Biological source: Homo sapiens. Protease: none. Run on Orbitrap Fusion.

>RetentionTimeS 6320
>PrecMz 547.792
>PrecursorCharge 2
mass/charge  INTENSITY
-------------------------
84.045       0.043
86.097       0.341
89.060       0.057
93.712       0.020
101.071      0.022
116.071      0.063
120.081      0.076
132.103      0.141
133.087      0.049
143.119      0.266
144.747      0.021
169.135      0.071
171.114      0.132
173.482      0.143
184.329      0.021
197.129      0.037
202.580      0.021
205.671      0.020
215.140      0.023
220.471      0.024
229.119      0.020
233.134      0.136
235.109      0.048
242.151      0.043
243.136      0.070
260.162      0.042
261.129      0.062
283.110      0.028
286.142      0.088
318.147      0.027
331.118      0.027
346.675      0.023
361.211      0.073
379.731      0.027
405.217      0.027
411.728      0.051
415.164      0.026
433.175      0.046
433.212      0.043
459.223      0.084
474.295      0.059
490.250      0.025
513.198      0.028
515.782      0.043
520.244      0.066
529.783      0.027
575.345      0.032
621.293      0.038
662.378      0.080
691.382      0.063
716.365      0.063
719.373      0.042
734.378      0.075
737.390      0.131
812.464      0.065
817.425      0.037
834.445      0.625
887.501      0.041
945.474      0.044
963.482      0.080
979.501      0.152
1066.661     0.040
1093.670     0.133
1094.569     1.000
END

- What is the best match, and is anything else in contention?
  GLDFSTLTQL (0.99)

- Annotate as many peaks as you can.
  * 84.045 = imm(Q-NH3)
* 86.097 = imm(L/I)
* 101.071 = imm(Q)
* 120.081 = imm(F)
* 132.103 = y1
* 143.119 = a2
* 171.114 = b2
* 242.151 = y2-H2O
* 243.136 = y2-NH3
* 260.162 = y2
* 286.142 = b3
* 361.211 = y3
* 405.217 = a4
* 433.212 = b4
* 474.295 = y4
* 520.244 = b5
* 575.345 = y5
* 621.293 = b6
* 662.378 = y6
* 716.365 = b7-H2O
* 734.378 = b7
* 945.474 = b9-H2O
* 963.482 = b9

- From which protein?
  Zinc finger protein 710 (ZNF710, Q8N1W2), residues 413 to 422.

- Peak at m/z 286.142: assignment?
  At m/z 286.142: b3, corresponding to the first 3 residues (GLD), charge 1+.